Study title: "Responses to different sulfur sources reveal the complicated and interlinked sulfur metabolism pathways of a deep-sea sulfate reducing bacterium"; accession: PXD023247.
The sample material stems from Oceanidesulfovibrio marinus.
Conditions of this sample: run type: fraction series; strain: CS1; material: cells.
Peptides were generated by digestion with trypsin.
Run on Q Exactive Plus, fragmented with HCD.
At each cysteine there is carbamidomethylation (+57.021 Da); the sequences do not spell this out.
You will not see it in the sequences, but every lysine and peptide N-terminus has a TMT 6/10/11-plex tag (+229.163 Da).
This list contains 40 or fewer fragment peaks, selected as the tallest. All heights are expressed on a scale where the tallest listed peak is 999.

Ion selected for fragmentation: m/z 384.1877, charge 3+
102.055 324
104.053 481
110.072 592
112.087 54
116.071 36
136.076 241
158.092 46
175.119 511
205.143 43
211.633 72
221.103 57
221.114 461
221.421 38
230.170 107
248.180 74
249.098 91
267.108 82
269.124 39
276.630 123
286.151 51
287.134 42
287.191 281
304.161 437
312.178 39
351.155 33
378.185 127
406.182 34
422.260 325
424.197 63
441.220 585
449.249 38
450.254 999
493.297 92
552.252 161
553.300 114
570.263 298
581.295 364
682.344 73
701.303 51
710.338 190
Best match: GYMEHER
Estimated probability: 99%
Other possibilities: none close
Chemical formula: C46[13C]4H76N13[15N]O15S | Calculated mass: 1149.5440 Da | Mass error: -2.4 ppm | Bonds covered: 6 of 6 | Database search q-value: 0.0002 | Protein match: LemA family protein (DQK91_17730, A0A6P1ZCA9) | Position in protein: 56-62 | Species: Oceanidesulfovibrio marinus | Order not shown by the fragments: none
Labelled peaks:
102.055,imm(E)
104.053,imm(M)
110.072,imm(H)
112.087,imm(R-NH3)
136.076,imm(Y)
158.092,y1-NH3+
175.119,y1+
221.114,y3++
230.170,cleaved tag
249.098,int. EH-H2O
267.108,int. EH
276.630,y4-H2O++
286.151,y2-H2O+
287.134,y2-NH3+
287.191,b1+
304.161,y2+
351.155,y5++
378.185,precursor-H2O+++
422.260,a2+
424.197,b5++
441.220,y3+
450.254,b2+
552.252,y4-H2O+
553.300,a3+
570.263,y4+
581.295,b3+
682.344,a4+
701.303,y5+
710.338,b4+